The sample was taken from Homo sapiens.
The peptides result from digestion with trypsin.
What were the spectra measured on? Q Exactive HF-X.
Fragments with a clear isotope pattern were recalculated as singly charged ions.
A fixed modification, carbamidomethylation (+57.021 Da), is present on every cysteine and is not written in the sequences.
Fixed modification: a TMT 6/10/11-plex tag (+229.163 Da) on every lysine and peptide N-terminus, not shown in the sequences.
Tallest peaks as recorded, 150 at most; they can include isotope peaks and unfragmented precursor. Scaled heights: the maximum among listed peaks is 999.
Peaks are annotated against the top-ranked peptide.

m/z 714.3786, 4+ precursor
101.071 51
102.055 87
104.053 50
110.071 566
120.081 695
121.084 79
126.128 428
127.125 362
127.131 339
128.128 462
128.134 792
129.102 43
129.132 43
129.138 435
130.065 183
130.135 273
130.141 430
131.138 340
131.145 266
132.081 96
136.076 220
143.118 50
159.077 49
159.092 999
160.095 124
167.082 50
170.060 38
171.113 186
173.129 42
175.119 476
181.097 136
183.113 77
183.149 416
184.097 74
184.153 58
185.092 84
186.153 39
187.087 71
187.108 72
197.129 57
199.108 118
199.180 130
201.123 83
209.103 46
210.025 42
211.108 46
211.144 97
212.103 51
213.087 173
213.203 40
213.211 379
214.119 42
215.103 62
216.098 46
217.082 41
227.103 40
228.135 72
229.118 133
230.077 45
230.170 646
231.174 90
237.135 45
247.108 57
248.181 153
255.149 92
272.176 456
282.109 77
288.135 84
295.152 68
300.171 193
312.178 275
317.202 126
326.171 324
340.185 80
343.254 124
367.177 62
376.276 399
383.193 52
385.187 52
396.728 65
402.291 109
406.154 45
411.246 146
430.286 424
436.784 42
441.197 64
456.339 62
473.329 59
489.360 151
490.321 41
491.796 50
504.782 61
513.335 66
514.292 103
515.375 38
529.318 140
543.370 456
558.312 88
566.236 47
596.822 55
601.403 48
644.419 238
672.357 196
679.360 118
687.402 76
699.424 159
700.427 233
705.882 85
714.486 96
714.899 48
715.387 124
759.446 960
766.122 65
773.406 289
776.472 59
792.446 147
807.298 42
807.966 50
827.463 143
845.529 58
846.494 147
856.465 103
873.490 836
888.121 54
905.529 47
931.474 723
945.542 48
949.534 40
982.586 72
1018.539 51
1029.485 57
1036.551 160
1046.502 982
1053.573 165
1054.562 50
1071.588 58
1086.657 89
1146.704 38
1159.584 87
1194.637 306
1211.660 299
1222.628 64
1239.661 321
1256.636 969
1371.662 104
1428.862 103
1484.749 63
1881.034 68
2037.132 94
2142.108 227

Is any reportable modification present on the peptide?
Negative.

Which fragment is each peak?
  175.119 y1 +R
  312.178 y2 +H
  411.246 y3 +V
  558.312 y4 +F
  672.357 y5 +N
  773.406 y6 +T
  931.474 y8 +GT
  1046.502 y9 +D
  1159.584 y10 +I
  1256.636 y11 +P
  1371.662 y12 +D
  1484.749 y13 +I
  317.202 b1 +S
  430.286 b2 +I
  543.370 b3 +L
  644.419 b4 +T
  759.446 b5 +D
  873.490 b6 +N
  1071.588 b8 +PT
  295.152 y2-NH3
  856.465 b6-NH3
  1053.573 b8-H2O
  1054.562 b8-NH3
  1239.661 b9-H2O
  402.291 a2
  515.375 a3
  159.077 internal GT
  171.113 internal PT-CO
  181.097 internal PT-H2O
  183.149 internal PI-CO
  185.092 internal DP-CO
  199.108 internal PT
  201.123 internal ID-CO
  211.144 internal PI
  212.103 internal NP
  213.087 internal DP
  216.098 internal TN
  217.082 internal TD
  229.118 internal ID
  230.077 internal DN
  237.135 internal VH
  272.176 internal WI-CO
  288.135 internal TW
  300.171 internal WI
  326.171 internal IDP
  367.177 internal PTW-H2O
  383.193 internal PIDG
  385.187 internal PTW
  441.197 internal DPID
  110.071 Imm-H
  120.081 Imm-F
  159.092 Imm-W
  230.170 whole tag
  126.128 tag reporter
  127.125 tag reporter
  127.131 tag reporter
  128.128 tag reporter
  128.134 tag reporter
  129.132 tag reporter
  129.138 tag reporter
  130.135 tag reporter
  130.141 tag reporter
  131.138 tag reporter
  131.145 tag reporter
  121.084 Imm-F isotope
  160.095 Imm-W isotope
  184.153 internal PI-CO isotope
  231.174 whole tag isotope

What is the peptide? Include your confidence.
* SILTDNPTWIIDPIDGTTNFVHR [very strong, 99%]